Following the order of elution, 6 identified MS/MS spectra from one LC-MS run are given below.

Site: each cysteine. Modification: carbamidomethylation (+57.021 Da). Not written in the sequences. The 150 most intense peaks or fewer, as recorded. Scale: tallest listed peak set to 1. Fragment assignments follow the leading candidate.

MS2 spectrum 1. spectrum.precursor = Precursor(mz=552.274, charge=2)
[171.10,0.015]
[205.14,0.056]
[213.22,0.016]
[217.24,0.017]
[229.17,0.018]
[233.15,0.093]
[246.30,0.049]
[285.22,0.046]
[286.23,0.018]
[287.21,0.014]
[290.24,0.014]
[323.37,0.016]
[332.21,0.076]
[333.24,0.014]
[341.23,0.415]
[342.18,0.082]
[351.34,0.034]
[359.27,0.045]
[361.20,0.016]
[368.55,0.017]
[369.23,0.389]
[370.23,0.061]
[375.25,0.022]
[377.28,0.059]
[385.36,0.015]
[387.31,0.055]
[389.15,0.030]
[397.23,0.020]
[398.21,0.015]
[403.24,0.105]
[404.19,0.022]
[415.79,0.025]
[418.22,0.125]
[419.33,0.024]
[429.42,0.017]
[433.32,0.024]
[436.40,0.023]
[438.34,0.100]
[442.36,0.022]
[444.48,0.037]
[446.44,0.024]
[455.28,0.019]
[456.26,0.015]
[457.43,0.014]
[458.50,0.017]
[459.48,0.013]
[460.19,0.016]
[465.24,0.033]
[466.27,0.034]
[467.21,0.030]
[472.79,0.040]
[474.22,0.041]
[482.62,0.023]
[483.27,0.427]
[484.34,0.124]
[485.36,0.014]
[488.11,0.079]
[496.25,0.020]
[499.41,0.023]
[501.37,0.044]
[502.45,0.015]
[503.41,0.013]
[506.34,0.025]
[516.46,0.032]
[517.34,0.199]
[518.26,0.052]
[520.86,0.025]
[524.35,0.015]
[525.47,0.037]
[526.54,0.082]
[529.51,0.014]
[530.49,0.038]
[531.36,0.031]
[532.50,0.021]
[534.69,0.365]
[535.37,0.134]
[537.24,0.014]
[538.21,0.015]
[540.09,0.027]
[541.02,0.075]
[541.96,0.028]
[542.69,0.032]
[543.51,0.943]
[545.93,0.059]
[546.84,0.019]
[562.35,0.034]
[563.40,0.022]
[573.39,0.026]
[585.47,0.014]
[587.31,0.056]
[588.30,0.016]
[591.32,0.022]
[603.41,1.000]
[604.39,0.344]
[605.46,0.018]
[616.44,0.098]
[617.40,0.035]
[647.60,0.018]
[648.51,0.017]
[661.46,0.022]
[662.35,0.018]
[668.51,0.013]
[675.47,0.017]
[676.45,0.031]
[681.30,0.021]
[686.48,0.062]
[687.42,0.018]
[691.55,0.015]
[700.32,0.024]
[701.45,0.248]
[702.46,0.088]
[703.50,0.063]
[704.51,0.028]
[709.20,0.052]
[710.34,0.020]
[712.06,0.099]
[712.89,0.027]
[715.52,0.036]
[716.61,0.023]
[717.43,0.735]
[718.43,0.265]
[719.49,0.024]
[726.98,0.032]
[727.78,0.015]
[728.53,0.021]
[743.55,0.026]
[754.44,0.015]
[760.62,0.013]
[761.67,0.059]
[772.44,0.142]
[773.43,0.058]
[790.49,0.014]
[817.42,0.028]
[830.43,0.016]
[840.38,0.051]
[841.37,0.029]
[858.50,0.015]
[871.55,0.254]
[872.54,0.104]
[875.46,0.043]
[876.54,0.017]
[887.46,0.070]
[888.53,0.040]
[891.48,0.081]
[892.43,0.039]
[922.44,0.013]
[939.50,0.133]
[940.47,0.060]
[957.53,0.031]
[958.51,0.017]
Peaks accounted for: y3 = 377.28; y4 = 506.34; y5 = 603.41; y6 = 717.43; y8 = 887.46; b4 = 387.31; b5 = 501.37; b4-H2O = 369.23; b5-H2O = 483.27; b8-H2O = 840.38; b9-H2O = 939.50; p-H2O++ = 543.51; b4-H2O isotope = 370.23; b5-H2O isotope = 484.34; b5 isotope = 502.45; y5 isotope = 604.39; y6 isotope = 718.43; y8 isotope = 888.53
Best match: ESGINPEMVK
Confidence: high
Calculated monoisotopic mass: 1102.5329 Da; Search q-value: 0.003; Precursor neutral mass: 1102.533 Da

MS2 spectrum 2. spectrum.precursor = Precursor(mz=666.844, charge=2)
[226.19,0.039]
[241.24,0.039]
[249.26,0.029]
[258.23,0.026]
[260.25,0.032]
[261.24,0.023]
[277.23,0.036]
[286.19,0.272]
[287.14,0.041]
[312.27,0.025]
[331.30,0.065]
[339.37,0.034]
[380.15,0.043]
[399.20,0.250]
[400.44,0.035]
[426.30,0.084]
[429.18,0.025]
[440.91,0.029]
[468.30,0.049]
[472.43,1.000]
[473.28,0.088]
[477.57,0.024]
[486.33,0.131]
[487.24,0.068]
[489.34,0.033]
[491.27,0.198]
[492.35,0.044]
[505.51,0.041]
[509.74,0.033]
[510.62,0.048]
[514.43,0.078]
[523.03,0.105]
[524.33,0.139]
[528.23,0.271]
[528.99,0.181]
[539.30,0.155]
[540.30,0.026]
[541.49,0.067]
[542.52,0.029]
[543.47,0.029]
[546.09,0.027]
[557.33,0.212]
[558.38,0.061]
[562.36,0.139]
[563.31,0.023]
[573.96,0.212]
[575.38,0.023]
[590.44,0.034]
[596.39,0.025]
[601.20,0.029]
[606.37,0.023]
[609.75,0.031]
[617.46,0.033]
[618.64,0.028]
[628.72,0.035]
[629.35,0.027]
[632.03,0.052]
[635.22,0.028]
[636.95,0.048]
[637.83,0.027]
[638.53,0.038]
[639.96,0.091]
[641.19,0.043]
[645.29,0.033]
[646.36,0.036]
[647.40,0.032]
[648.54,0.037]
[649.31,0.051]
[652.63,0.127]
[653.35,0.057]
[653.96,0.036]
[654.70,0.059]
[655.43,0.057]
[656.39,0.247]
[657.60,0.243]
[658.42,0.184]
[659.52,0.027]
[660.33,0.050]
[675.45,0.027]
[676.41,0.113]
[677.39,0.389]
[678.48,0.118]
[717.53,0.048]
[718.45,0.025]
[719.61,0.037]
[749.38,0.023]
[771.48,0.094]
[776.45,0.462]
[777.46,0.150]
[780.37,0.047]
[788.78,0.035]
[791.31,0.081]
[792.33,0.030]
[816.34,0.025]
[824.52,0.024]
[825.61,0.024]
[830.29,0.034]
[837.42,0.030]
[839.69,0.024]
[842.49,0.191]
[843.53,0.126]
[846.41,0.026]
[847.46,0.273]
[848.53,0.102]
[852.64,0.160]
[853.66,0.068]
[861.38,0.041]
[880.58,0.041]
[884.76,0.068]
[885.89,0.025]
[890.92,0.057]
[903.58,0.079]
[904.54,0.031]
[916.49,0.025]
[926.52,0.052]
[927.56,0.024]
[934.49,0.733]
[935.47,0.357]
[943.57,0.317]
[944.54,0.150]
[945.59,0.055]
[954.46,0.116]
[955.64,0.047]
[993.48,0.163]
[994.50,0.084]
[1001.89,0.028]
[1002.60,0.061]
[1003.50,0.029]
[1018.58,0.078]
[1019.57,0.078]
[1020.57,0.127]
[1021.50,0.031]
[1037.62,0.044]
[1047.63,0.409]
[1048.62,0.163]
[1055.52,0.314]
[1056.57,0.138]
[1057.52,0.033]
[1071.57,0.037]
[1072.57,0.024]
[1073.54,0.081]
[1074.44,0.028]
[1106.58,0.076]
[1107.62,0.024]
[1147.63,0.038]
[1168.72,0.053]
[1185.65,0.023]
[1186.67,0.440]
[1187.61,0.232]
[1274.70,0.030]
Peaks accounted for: y2 = 260.25; y3 = 331.30; y4 = 491.27; y5 = 562.36; y6 = 677.39; y7 = 776.45; y8 = 847.46; y9 = 934.49; y10 = 1047.63; y10++ = 524.33; y11++ = 573.96; b3 = 286.19; b4 = 399.20; b5 = 486.33; b6 = 557.33; b7 = 656.39; b8 = 771.48; b9 = 842.49; b11 = 1073.54; b12 = 1186.67; y6-NH3 = 660.33; y9-H2O = 916.49; b5-H2O = 468.30; b6-H2O = 539.30; b9-H2O = 824.52; b11-H2O = 1055.52; a3 = 258.23; y4 isotope = 492.35; b6-H2O isotope = 540.30; b6 isotope = 558.38; y5 isotope = 563.31; y6 isotope = 678.48; y7 isotope = 777.46; b9 isotope = 843.53; y8 isotope = 848.53; y9 isotope = 935.47; y10 isotope = 1048.62; b11-H2O isotope = 1056.57; b11 isotope = 1074.44; b12 isotope = 1187.61
Best match: DAVISAVDACALK
Confidence: high
Calculated monoisotopic mass: 1331.6755 Da; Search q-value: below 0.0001; Organism: Eubacterium limosum; Precursor neutral mass: 1331.673 Da

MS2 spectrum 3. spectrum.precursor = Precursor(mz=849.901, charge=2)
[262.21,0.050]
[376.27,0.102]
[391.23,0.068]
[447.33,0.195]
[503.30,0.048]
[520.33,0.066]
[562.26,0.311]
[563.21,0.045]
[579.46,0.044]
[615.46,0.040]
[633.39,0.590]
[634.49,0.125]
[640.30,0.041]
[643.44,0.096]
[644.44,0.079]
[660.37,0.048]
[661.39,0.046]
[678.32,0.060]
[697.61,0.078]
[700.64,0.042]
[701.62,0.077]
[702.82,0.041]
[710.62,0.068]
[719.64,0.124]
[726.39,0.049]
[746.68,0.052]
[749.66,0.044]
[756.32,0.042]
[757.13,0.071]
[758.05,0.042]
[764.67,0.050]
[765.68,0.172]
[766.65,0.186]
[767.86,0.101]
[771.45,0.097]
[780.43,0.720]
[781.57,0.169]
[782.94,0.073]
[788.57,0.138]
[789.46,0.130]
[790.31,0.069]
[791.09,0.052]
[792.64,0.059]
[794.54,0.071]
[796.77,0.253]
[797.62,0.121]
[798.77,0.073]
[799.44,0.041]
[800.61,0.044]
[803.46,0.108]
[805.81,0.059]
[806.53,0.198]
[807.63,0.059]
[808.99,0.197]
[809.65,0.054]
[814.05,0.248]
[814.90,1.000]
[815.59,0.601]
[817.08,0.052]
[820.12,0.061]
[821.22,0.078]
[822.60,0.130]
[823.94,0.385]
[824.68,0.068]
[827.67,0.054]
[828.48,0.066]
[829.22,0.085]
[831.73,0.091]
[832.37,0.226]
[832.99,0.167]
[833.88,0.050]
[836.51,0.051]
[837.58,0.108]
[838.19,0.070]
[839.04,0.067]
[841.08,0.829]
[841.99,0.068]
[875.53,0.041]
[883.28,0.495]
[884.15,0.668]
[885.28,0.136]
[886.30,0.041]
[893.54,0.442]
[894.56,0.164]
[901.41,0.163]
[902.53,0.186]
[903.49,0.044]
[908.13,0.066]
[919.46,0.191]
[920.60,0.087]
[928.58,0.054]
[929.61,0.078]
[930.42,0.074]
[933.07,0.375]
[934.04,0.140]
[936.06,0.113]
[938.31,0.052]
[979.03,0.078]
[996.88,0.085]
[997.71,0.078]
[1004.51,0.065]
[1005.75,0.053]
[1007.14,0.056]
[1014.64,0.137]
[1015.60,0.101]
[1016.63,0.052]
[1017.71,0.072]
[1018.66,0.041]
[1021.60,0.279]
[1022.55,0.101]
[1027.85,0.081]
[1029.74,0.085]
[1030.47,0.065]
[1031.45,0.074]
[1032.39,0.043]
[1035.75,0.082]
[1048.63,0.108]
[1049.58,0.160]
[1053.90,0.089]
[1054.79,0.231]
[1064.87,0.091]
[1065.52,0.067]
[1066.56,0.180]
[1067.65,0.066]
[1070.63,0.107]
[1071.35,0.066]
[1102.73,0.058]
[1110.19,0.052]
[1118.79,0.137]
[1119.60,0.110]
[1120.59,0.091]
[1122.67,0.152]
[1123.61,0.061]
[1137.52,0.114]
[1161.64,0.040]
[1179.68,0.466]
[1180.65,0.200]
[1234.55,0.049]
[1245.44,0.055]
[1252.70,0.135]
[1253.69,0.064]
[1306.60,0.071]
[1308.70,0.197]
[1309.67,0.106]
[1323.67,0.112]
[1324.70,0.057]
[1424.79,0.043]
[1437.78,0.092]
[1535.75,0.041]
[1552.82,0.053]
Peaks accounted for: y3 = 376.27; y4 = 447.33; y5 = 562.26; y6 = 633.39; y7 = 780.43; y8 = 893.54; y9 = 1021.60; y10 = 1122.67; y11 = 1179.68; y12 = 1308.70; y13 = 1437.78; y13++ = 719.64; b2 = 262.21; b3 = 391.23; b4 = 520.33; b6 = 678.32; b7 = 806.53; b8 = 919.46; b9 = 1066.56; b10 = 1137.52; b11 = 1252.70; b12 = 1323.67; b13 = 1424.79; b14 = 1552.82; y6-H2O = 615.46; y8-H2O = 875.53; y11-H2O = 1161.64; b4-NH3 = 503.30; b6-H2O = 660.37; b8-H2O = 901.41; b8-NH3 = 902.53; b9-H2O = 1048.63; b9-NH3 = 1049.58; b11-H2O = 1234.55; b12-NH3 = 1306.60; b14-NH3 = 1535.75; p-H2O++ = 841.08; y5 isotope = 563.21; y6 isotope = 634.49; y7 isotope = 781.57; b7 isotope = 807.63; y8 isotope = 894.56; b8-NH3 isotope = 903.49; b8 isotope = 920.60; y9 isotope = 1022.55; b9 isotope = 1067.65; y10 isotope = 1123.61; y11 isotope = 1180.65; b11 isotope = 1253.69; y12 isotope = 1309.67; b12 isotope = 1324.70
Best match: FNEEGTQLFADATQK
Confidence: high
Calculated monoisotopic mass: 1697.7897 Da; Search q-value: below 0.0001; Organism: Eubacterium limosum; Precursor neutral mass: 1697.787 Da

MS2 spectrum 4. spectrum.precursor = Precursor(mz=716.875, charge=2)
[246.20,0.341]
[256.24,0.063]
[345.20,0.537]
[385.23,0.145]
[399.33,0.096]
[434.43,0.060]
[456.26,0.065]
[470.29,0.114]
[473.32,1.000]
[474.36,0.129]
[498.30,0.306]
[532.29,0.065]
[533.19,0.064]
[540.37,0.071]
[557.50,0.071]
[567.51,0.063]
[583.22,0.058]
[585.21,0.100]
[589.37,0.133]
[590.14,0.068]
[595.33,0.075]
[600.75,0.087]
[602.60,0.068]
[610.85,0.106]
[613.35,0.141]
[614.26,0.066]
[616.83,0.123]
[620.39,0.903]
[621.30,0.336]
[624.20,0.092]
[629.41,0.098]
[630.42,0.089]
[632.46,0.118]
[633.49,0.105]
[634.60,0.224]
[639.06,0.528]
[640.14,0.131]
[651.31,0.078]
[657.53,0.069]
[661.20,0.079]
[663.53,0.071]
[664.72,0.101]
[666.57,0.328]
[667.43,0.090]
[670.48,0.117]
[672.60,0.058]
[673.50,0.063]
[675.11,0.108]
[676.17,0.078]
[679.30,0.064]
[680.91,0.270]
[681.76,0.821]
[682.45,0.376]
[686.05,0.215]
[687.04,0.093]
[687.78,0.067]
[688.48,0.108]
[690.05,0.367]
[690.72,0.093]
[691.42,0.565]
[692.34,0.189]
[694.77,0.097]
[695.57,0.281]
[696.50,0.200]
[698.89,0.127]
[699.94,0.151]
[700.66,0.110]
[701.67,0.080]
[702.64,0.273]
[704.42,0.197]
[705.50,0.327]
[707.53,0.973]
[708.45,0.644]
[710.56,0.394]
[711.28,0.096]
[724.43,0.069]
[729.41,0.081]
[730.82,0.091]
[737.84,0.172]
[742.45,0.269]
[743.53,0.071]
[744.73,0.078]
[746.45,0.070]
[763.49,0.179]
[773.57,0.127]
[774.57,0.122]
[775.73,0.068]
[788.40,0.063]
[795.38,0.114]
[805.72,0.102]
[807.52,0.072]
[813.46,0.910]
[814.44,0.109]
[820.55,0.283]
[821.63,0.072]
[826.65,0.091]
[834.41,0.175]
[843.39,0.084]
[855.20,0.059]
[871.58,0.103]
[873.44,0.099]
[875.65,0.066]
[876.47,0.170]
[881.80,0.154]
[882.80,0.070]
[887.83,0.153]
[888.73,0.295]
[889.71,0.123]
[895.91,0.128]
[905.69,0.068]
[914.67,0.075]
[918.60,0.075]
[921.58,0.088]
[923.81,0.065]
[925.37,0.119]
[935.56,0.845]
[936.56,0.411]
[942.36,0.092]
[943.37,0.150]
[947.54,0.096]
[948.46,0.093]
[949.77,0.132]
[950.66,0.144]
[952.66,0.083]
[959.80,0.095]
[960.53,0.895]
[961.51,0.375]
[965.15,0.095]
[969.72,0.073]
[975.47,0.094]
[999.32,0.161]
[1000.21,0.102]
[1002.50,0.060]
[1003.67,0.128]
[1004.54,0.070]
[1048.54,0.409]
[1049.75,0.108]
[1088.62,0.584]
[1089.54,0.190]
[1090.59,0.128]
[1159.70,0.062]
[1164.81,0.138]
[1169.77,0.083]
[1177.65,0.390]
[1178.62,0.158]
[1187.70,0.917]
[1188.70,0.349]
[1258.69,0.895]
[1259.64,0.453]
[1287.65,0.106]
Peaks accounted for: y2 = 246.20; y3 = 345.20; y4 = 473.32; y5 = 620.39; y6 = 691.42; y7 = 820.55; y8 = 935.56; y9 = 1048.54; y10 = 1177.65; y10++ = 589.37; y11++ = 639.06; y12++ = 688.48; b3 = 256.24; b4 = 385.23; b5 = 498.30; b6 = 613.35; b7 = 742.45; b8 = 813.46; b9 = 960.53; b10 = 1088.62; b11 = 1187.70; b12 = 1258.69; y4-NH3 = 456.26; b6-H2O = 595.33; b7-H2O = 724.43; y4 isotope = 474.36; b6 isotope = 614.26; y5 isotope = 621.30; y6 isotope = 692.34; b7 isotope = 743.53; b8 isotope = 814.44; y7 isotope = 821.63; y8 isotope = 936.56; b9 isotope = 961.51; b10 isotope = 1089.54; y10 isotope = 1178.62; b11 isotope = 1188.70; b12 isotope = 1259.64
Best match: GVVELDEAFQVAR
Confidence: high
Calculated monoisotopic mass: 1431.7358 Da; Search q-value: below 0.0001; Precursor neutral mass: 1431.735 Da

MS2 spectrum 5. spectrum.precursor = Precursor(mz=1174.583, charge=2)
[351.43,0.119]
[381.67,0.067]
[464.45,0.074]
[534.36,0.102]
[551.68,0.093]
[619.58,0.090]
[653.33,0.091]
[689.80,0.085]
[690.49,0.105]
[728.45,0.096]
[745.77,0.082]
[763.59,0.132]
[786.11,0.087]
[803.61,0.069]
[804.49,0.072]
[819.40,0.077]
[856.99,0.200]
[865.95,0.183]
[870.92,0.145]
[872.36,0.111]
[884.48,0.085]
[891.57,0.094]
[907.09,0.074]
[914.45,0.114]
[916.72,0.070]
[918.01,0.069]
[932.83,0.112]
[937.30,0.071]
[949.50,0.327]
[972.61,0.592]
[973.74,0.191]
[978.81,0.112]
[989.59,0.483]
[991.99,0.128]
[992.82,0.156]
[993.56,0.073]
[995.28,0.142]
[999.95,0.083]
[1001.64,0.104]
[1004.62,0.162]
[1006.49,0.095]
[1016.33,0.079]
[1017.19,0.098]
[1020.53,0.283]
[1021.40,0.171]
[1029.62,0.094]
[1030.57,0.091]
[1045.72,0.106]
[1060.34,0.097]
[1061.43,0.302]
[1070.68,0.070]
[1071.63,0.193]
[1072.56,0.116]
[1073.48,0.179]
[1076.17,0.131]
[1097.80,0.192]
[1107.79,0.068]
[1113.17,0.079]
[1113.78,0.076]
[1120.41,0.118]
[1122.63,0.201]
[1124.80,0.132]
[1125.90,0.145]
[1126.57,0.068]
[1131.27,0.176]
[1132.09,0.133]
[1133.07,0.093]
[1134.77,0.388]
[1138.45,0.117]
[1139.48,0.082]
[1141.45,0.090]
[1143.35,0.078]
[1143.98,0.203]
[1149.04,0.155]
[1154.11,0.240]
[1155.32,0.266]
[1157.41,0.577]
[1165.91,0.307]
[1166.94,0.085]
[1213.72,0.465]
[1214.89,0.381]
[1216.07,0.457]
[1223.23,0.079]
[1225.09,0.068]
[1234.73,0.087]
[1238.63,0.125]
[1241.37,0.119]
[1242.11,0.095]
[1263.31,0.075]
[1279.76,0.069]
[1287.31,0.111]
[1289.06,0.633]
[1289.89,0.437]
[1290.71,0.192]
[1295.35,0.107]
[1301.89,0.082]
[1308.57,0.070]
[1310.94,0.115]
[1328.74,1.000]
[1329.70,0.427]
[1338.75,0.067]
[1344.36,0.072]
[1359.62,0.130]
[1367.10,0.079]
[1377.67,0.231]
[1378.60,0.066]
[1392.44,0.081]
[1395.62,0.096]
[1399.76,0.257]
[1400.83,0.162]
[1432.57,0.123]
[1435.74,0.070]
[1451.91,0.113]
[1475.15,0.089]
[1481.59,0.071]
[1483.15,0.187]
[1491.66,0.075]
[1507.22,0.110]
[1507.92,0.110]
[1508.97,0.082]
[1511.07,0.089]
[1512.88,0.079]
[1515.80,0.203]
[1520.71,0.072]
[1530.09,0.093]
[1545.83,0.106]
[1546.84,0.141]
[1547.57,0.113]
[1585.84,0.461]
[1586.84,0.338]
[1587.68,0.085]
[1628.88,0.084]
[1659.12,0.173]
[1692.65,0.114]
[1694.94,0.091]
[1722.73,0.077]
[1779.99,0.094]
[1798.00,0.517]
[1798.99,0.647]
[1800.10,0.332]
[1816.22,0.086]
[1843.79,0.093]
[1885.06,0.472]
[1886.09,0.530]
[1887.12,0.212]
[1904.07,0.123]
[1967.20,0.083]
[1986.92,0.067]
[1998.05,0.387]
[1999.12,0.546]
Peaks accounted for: y6 = 690.49; y8 = 916.72; y9 = 1045.72; y12 = 1328.74; y13 = 1399.76; y15 = 1585.84; y17 = 1798.00; y18 = 1885.06; y19 = 1998.05; b4 = 464.45; b9 = 949.50; b10 = 1020.53; b15 = 1545.83; b5-NH3 = 534.36; p-H2O++ = 1165.91; b10 isotope = 1021.40; y12 isotope = 1329.70; y13 isotope = 1400.83; y15 isotope = 1586.84; y17 isotope = 1798.99; y18 isotope = 1886.09; y19 isotope = 1999.12
Best match: NHVLSPDGEAPGEEIILMVDGR
Confidence: high
Calculated monoisotopic mass: 2347.1478 Da; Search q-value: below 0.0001; Organism: Eubacterium limosum; Precursor neutral mass: 2347.151 Da

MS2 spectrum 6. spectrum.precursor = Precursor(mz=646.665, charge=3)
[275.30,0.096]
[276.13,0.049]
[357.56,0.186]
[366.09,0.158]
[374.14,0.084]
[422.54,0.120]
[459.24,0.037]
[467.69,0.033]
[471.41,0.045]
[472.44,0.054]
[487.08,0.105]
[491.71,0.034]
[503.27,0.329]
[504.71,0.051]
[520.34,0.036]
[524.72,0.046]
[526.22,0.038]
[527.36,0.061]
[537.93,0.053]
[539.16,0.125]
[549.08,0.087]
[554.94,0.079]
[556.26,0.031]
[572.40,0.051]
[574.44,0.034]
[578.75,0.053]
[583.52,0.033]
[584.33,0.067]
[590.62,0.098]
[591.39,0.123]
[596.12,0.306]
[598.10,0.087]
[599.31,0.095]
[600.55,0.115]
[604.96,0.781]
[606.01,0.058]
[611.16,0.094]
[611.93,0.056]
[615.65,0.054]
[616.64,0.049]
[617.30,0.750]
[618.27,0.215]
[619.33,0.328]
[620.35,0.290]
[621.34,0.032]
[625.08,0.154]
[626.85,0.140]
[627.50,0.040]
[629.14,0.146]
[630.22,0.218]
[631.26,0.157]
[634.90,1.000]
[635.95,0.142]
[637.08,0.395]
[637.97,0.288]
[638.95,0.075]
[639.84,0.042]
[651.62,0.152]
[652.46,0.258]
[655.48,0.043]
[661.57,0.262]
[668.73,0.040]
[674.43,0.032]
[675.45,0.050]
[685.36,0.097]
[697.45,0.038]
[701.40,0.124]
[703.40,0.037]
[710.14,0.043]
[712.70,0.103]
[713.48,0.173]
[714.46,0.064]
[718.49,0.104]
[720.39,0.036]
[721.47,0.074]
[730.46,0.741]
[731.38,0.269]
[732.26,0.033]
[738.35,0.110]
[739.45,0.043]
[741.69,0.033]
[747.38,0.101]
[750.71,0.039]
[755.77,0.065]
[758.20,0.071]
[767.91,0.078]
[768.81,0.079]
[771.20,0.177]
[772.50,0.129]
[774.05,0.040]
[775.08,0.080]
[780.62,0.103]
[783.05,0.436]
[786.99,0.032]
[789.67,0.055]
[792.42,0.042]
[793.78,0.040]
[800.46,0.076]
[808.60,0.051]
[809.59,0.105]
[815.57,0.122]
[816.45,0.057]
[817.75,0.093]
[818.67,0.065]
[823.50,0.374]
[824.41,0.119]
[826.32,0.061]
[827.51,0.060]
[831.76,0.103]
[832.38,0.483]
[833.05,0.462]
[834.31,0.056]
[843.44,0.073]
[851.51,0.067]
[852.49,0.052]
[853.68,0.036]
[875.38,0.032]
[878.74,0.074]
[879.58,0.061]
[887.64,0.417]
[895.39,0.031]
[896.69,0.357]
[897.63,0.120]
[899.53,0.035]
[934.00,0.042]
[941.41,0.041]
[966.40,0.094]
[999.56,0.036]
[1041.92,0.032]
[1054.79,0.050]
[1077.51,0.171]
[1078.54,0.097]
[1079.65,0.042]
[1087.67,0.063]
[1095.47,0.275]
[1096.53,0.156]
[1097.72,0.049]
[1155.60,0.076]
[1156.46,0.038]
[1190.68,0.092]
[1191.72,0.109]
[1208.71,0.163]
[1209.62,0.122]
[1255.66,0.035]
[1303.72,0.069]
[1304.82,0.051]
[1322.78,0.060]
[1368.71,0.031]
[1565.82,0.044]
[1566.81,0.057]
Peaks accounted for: y2 = 275.30; y3 = 374.14; y4 = 503.27; y5 = 617.30; y6 = 730.46; y7 = 843.44; y8++ = 487.08; y9 = 1087.67; y11++ = 651.62; y14++ = 831.76; b6 = 738.35; b7 = 851.51; b8 = 966.40; b9 = 1095.47; b10 = 1208.71; b10++ = 604.96; b11++ = 661.57; b12++ = 718.49; b13++ = 783.05; b14++ = 832.38; b15++ = 896.69; y5-H2O = 599.31; b5-H2O = 619.33; b9-H2O = 1077.51; b10-H2O++ = 596.12; b11-H2O++ = 652.46; b14-H2O++ = 823.50; b15-H2O++ = 887.64; y5 isotope = 618.27; y6 isotope = 731.38; b6 isotope = 739.45; b9-H2O isotope = 1078.54; b9 isotope = 1096.53; b10 isotope = 1209.62
Best match: EFFNVTLDEIINEVQK
Confidence: high
Calculated monoisotopic mass: 1936.9782 Da; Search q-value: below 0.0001; Organism: Eubacterium limosum; Precursor neutral mass: 1936.973 Da

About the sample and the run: The sample is from Eubacterium limosum. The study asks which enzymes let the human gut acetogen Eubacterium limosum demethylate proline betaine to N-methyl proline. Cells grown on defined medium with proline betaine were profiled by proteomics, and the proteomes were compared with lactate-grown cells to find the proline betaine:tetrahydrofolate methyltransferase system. Recorded for this sample: strain: ATCC 8486; material: cells; medium: defined medium with 50 mM proline betaine; treatment: growth substrate proline betaine. enzyme=trypsin. Spectrometer: Orbitrap Fusion. Fragment m/z values are accurate only to about 0.5.